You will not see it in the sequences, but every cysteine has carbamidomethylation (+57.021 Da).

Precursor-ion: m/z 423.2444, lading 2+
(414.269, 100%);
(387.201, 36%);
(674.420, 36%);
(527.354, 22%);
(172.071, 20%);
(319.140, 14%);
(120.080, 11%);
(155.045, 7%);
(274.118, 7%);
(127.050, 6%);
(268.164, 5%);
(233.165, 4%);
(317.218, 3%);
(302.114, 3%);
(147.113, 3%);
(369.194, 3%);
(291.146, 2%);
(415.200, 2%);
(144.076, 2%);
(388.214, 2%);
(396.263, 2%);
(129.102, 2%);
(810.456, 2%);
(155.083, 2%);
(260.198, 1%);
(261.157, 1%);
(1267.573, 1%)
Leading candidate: GNFIPGLK (0.99)
Modifications: none
Error: -7.6 ppm
Explained intensity: 81%
Stretches of unproven order: G1-N2
Peaks accounted for: 120.080 = imm F; 129.102 = y1-H2O; 144.076 = a2; 147.113 = y1; 155.045 = b2-NH3; 155.083 = int(PG); 172.071 = b2; 233.165 = int(FI-CO); 260.198 = y2; 261.157 = int(FI); 268.164 = int(IPG); 291.146 = a3; 302.114 = b3-NH3; 317.218 = y3; 319.140 = b3; 396.263 = y4-H2O; 414.269 = y4; 415.200 = b4-NH3; 527.354 = y5; 674.420 = y6

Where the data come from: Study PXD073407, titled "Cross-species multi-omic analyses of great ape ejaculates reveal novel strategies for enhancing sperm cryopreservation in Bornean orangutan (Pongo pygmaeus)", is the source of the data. Species in the dataset: Pan troglodytes and Pongo pygmaeus. Digestion was done with trypsin. The data come from Orbitrap Fusion.